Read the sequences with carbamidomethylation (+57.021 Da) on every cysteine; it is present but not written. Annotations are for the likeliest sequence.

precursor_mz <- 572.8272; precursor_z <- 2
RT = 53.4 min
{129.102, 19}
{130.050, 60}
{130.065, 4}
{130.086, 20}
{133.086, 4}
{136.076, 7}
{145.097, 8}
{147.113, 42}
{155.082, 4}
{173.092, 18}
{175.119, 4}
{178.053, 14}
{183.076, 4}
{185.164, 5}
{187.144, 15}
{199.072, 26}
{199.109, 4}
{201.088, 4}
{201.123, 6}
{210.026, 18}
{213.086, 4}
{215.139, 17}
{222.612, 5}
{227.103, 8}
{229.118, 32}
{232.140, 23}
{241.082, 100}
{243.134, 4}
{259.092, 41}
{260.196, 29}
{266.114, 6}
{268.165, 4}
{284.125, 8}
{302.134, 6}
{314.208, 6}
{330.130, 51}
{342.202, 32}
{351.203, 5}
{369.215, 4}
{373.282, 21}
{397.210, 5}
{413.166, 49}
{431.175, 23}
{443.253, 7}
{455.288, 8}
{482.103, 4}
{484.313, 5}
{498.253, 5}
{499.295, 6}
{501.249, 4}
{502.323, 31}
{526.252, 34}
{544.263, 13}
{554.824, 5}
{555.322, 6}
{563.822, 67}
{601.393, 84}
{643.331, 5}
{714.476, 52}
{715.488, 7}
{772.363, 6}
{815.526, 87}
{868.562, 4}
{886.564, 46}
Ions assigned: 147.11 is y1, 260.20 is y2, 373.28 is y3, 502.32 is y4, 601.39 is y5, 714.48 is y6, 815.53 is y7, 886.56 is y8, 130.05 is b1, 259.09 is b2, 330.13 is b3, 431.18 is b4, 544.26 is b5, 643.33 is b6, 772.36 is b7, 129.10 is y1-H2O, 130.09 is y1-NH3, 484.31 is y4-H2O, 499.30 is y9-H2O++, 241.08 is b2-H2O, 413.17 is b4-H2O, 526.25 is b5-H2O, 302.13 is a3, 563.82 is precursor-H2O++, 145.10 is internal AT-CO, 155.08 is internal AT-H2O, 173.09 is internal AT, 183.08 is internal EA-H2O, 187.14 is internal TI-CO, 201.09 is internal EA, 201.12 is internal VE-CO, 215.14 is internal TI, 229.12 is internal VE, 243.13 is internal EL, 314.21 is internal TIV, 342.20 is internal IVE, 443.25 is internal TIVE, 455.29 is internal IVEL
Match: [Acetyl]-SEATIVELLK
Assignment confidence: high
Close rivals: none
Modified residues: acetylation on the N-terminus
Theoretical neutral mass: 1143.6387 Da
Mass error: +1.0 ppm
Matched intensity: 85%
Bond coverage: 9 of 9
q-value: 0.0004
Protein's organism: Dictyostelium discoideum
Observed mass: 1143.640 Da

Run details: Biological source: Dictyostelium discoideum. O-fucosylated proteins of Dictyostelium discoideum slugs were captured by immunoprecipitation with anti-O-Ser-fucose antibodies. Wild-type AX3 was compared with a spy knockout lacking the O-fucosyltransferase, using three biological replicates with three technical replicates each. Sample details: strain: AX3; genotype: wild type; treatment: immunoprecipitation with anti-O-Ser-fucose antibody; extract: anti-FOS immunoprecipitate. The protease here was trypsin. Fragment spectra were generated by HCD and measured on Q Exactive Plus.